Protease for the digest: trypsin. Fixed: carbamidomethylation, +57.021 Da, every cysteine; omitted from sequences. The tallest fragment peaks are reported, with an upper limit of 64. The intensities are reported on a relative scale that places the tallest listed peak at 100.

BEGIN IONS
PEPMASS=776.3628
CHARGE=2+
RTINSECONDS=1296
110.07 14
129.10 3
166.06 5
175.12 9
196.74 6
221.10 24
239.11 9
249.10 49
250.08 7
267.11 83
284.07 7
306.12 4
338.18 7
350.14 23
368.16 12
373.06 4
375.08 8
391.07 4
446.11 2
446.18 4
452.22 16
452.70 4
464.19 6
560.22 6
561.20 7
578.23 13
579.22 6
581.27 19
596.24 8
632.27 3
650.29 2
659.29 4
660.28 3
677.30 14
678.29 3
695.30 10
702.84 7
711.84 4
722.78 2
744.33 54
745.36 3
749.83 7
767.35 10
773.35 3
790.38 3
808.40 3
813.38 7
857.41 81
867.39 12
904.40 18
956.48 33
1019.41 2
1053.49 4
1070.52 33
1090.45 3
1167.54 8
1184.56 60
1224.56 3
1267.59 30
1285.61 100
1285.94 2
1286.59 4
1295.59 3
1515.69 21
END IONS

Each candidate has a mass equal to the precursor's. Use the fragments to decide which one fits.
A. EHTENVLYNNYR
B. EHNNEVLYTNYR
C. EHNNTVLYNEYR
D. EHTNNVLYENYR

Result: D, EHTNNVLYENYR. Matched b and y fragment ions: 8 for A, 6 for B, 12 for C and 16 for D.

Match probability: 99%
Ions assigned: 110.07 is H immonium; 175.12 is y1; 239.11 is a2; 249.10 is b2-H2O; 267.11 is b2; 338.18 is y2; 350.14 is b3-H2O; 368.16 is b3; 452.22 is y3; 464.19 is b4-H2O; 578.23 is b5-H2O; 579.22 is b5-NH3; 581.27 is y4; 596.24 is b5; 677.30 is b6-H2O; 678.29 is b6-NH3; 695.30 is b6; 702.84 is y11-H2O++; 711.84 is y11++; 744.33 is y5; 767.35 is precursor-H2O++; 790.38 is b7-H2O; 808.40 is b7; 857.41 is y6; 956.48 is y7; 1053.49 is y8-NH3; 1070.52 is y8; 1167.54 is y9-NH3; 1184.56 is y9; 1267.59 is y10-H2O; 1285.61 is y10